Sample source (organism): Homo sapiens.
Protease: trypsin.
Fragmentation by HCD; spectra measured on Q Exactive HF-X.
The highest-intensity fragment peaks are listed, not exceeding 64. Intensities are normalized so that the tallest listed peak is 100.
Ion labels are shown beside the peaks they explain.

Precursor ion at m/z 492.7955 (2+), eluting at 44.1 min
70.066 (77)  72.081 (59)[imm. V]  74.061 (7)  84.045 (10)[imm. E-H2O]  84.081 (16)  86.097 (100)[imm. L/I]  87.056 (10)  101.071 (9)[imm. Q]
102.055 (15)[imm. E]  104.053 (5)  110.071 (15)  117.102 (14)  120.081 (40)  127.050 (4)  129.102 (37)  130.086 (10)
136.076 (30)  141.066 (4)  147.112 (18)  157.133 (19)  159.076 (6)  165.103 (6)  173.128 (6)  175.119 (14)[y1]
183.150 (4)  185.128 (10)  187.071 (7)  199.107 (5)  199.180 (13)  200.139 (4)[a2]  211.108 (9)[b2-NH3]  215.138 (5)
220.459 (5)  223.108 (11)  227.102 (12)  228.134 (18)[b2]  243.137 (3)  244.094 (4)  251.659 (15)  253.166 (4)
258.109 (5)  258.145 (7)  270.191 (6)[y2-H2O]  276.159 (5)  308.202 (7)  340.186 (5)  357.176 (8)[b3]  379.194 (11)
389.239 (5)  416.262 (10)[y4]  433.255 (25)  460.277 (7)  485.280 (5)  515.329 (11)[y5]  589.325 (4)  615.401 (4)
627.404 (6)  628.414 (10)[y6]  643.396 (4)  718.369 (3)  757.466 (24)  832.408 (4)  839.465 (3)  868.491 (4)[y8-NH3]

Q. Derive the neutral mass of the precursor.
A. Taking the proton mass 1.00728 off the m/z and then multiplying by 2 gives 983.576 Da.

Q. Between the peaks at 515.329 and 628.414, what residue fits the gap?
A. The two peaks differ by 113.085; this matches leucine or isoleucine (L/I), residue mass 113.084.

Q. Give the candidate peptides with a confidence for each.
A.
1. VQEIVGALR [99%]